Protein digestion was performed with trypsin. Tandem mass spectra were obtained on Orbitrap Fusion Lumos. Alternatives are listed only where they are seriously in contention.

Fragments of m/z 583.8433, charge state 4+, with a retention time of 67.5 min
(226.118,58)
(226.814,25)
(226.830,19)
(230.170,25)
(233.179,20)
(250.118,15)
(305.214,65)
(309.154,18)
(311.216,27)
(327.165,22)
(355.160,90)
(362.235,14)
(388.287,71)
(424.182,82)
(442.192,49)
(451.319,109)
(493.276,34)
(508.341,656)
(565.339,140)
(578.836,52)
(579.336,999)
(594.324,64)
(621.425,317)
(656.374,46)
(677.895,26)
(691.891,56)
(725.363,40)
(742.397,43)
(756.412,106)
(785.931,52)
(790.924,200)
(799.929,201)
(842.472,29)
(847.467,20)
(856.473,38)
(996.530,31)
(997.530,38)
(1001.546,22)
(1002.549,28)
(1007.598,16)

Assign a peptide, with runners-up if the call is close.
[TMTpro]-GMTMK[TMTpro]PGAESIIGK[TMTpro]
Confidence: 0.99

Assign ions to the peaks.
226.118 [int. PGA]; 305.214 [tag ion]; 311.216 [y3 2+]; 355.160 [int. PGAE]; 362.235 [b1]; 442.192 [int. PGAES]; 451.319 [y1]; 493.276 [b2]; 508.341 [y2]; 579.336 [b5 2+]; 594.324 [b3]; 621.425 [y3]; 656.374 [b7 2+]; 691.891 [b8 2+]; 725.363 [b4]; 756.412 [b9 2+]; 790.924 [b10-H2O 2+]; 799.929 [b10 2+]; 847.467 [b11-H2O 2+]; 856.473 [b11 2+]

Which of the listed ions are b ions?
b1, b2, b3, b4, b5, b7, b8, b9, b10 and b11.

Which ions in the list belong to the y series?
y1, y2 and y3.